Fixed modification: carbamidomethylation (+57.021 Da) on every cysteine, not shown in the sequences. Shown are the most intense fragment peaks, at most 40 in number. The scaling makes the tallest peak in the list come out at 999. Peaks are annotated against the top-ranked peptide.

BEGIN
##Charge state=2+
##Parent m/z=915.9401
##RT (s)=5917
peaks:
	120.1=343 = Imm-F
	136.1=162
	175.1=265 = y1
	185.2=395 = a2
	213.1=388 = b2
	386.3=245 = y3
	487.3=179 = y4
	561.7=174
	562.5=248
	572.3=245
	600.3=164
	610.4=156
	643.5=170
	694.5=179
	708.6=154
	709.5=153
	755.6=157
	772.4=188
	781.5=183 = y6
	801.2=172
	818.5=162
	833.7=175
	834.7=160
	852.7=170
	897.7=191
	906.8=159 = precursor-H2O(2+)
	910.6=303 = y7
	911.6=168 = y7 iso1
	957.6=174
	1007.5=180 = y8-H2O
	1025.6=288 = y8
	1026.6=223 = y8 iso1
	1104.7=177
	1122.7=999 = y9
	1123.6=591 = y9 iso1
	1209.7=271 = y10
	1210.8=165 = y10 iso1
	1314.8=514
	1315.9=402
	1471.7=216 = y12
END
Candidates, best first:
* LVFDFSPN[Deamidated]EFFTPNR	95%
Modified residues: deamidation on N8
Theoretical neutral mass: 1829.8625 Da
Precursor error: +1.7 ppm
Matched intensity: 56%
Organism: Toxoplasma gondii
Neutral mass: 1829.866 Da
Residues the ladder does not order: L1-V2, D4-F5, P13-N14

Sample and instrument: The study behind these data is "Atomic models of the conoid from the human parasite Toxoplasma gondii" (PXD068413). Material from Toxoplasma gondii was analysed. Proteolysis was carried out with trypsin. Data were collected on Orbitrap Eclipse. The fragment scans are low resolution (about ±0.5 m/z).